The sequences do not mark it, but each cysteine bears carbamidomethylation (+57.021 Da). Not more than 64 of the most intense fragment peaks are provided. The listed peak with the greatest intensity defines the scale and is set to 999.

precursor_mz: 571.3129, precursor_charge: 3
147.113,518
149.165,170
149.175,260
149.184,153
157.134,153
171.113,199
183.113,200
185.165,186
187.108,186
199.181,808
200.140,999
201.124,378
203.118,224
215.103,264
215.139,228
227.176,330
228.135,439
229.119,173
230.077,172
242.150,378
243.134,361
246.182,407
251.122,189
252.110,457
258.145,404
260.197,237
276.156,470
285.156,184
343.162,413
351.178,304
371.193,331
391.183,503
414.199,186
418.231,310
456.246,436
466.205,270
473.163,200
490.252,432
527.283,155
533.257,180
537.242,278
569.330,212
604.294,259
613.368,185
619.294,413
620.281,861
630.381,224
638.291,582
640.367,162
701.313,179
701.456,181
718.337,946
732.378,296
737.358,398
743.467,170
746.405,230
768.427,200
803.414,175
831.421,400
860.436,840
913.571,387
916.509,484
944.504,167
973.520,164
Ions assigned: 718.34 is y7, 199.18 is a2, 147.11 is y1, 456.25 is b4, 343.16 is internal-IND, 246.18 is y2, 831.42 is y8, 227.18 is b2, 418.23 is y4, 604.29 is y6, 569.33 is b5, 768.43 is b7, 414.20 is internal-NDIA, 533.26 is y5, 701.31 is y7-NH3, 944.50 is y9, 640.37 is b6
First choice: LINDIAQIINADGDVK
Match probability: 0.99
PTMs: none
Formula: C74H126N20O26
Calculated mass: 1710.9152 Da
Precursor mass error: +1.0 ppm
Explained intensity: 29%
Measured neutral mass: 1710.917 Da
Order not fixed by the main ion series: N3-D4, G13-D14

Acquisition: Organism(s): Fusobacterium nucleatum subsp. nucleatum ATCC 23726. Experimental condition: strain: ATCC 23726; material: cells; genome: NZ_CP028109.1. Proteins were subjected to digestion with trypsin. Instrument: Orbitrap Fusion; fragmentation: HCD.